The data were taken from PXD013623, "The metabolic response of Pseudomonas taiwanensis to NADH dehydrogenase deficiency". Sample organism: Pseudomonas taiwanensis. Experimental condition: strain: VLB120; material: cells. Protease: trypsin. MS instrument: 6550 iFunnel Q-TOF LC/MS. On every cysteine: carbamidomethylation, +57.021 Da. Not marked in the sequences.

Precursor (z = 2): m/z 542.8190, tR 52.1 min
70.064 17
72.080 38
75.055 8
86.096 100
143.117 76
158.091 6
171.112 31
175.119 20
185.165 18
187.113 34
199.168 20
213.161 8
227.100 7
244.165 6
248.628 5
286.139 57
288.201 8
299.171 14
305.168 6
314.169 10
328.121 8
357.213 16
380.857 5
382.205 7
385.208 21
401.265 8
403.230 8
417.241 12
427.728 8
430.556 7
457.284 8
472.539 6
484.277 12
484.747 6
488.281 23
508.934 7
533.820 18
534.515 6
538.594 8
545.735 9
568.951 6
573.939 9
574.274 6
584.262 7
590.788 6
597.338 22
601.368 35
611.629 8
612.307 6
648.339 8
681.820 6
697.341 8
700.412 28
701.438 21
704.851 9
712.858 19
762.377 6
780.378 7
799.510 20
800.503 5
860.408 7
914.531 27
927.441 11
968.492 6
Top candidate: GIDVVLAELR, 99%
Modified residues: none
Molecular formula: C48H85N13O15
Theoretical neutral mass: 1083.6288 Da
Precursor mass error: -4.9 ppm
Matched intensity: 56%
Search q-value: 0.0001
From protein: Large ribosomal subunit protein bL28 (rpmB, A0ABR6V7S8)
Species: Pseudomonas taiwanensis
Fragment assignments: 72.08 [imm V]; 86.10 [imm L/I]; 143.12 [a2]; 158.09 [y1-NH3]; 171.11 [b2]; 175.12 [y1]; 185.17 [VL-CO internal]; 213.16 [VL internal]; 286.14 [b3]; 288.20 [y2]; 314.17 [DVV internal]; 357.21 [a4]; 385.21 [b4]; 417.24 [y3]; 484.28 [b5]; 488.28 [y4]; 533.82 [p-H2O(2+)]; 601.37 [y5]; 799.51 [y7]; 914.53 [y8]